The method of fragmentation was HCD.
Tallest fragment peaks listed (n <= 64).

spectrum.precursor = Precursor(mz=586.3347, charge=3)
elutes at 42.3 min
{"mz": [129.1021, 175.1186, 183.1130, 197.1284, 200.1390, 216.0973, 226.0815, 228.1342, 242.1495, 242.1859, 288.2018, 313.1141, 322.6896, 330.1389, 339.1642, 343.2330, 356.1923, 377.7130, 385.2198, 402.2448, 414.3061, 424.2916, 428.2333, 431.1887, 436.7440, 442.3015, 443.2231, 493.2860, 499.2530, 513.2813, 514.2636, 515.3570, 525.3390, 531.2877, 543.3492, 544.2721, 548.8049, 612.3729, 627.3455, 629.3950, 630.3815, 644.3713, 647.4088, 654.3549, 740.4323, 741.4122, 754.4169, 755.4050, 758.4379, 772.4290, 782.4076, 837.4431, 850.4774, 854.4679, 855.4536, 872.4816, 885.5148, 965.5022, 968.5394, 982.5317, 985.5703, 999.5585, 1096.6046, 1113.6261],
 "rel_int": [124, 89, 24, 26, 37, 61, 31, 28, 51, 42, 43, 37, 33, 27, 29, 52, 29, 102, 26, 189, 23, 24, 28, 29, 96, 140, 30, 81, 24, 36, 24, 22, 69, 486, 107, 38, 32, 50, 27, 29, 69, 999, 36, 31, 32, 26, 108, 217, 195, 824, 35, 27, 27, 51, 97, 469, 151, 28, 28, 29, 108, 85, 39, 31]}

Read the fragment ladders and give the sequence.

Precursor record: m/z 586.3347 | charge 3+ | neutral mass 1755.982 Da.

y ladder (C-terminus first), start = water + proton (19.018):
y1 175.1186: +156.1008 = R
y2 288.2018: +113.0832 = L/I
y3 402.2448: +114.0430 = N
y4 531.2877: +129.0429 = E
y5 644.3713: +113.0836 = L/I
y6 772.4290: +128.0577 = Q
y7 885.5148: +113.0858 = L/I
y8 999.5585: +114.0437 = N
Remaining mass between the last y ion and MH+: 757.43 = a gap that this step does not resolve

b ladder as read from the N-terminus, with a proton (1.007) as the base:
b2 242.1859: +241.1786 = a gap that fits K + L/I (order open)
b3 343.2330: +101.0471 = T
b4 442.3015: +99.0685 = V
b5 543.3492: +101.0477 = T
b6 630.3815: +87.0323 = S
b7 758.4379: +128.0564 = Q
b8 872.4816: +114.0437 = N
b9 985.5703: +113.0887 = L/I
b10 1113.6261: +128.0558 = Q

Together the steps give [241.1786 Da]TVTSQNLQLENLR, with each open stretch written as its mass. I and L are not distinguished.

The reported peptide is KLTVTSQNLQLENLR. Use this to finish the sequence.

241.1786: KL, 241.179 by calculation
Total: 1755.984 Da calculated, 1755.982 Da from the precursor.

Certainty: very strong
What each peak is: y1 at 175.12 | internal NL-CO at 200.14 | internal SQ at 216.10 | internal NL at 228.13 | internal LQ at 242.15 | b2 at 242.19 | y2 at 288.20 | y5++ at 322.69 | internal SQN at 330.14 | b3 at 343.23 | internal QNL at 356.19 | y6-H2O++ at 377.71 | y3-NH3 at 385.22 | y3 at 402.24 | a4 at 414.31 | b4-H2O at 424.29 | b8-NH3++ at 428.23 | internal TSQN at 431.19 | b8++ at 436.74 | b4 at 442.30 | internal SQNL at 443.22 | b9++ at 493.29 | y4-H2O at 513.28 | y4-NH3 at 514.26 | a5 at 515.36 | b5-H2O at 525.34 | y4 at 531.29 | b5 at 543.35 | b10-NH3++ at 548.80 | b6-H2O at 612.37 | y5-NH3 at 627.35 | b6 at 630.38 | y5 at 644.37 | b7-H2O at 740.43 | b7-NH3 at 741.41 | y6-H2O at 754.42 | y6-NH3 at 755.41 | b7 at 758.44 | y6 at 772.43 | b8-H2O at 854.47 | b8-NH3 at 855.45 | b8 at 872.48 | y7 at 885.51 | b9-NH3 at 968.54 | y8-NH3 at 982.53 | b9 at 985.57 | y8 at 999.56 | b10-NH3 at 1096.60 | b10 at 1113.63